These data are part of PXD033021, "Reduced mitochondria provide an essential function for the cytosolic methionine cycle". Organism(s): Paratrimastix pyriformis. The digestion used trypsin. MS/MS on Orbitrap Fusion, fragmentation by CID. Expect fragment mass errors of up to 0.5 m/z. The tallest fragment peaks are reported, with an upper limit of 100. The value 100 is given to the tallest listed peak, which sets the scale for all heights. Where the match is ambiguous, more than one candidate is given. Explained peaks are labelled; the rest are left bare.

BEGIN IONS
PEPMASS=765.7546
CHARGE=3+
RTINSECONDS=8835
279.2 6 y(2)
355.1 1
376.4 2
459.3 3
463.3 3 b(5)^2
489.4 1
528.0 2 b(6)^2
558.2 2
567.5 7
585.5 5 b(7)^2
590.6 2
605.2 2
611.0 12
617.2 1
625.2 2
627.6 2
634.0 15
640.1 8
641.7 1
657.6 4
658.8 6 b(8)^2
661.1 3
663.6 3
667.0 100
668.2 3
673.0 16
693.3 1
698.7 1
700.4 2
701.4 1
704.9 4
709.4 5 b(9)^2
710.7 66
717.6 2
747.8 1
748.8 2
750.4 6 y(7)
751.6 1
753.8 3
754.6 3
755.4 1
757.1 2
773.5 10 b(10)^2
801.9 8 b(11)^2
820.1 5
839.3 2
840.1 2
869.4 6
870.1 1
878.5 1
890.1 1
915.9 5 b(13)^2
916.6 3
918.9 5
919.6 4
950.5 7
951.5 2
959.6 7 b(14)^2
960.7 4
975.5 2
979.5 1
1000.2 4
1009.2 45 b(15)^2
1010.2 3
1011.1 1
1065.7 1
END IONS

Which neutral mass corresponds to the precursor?
In daltons, 2294.242, from (m/z − 1.00728) × 3.

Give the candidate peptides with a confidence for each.
[TMT6plex]-AAPVK[TMT6plex]EDFTQGPMSVLF (very strong, 99%)

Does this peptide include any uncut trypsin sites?
Total missed: 1 (after K5).

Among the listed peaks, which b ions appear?
b5, b6, b7, b8, b9, b10, b11, b13, b14 and b15.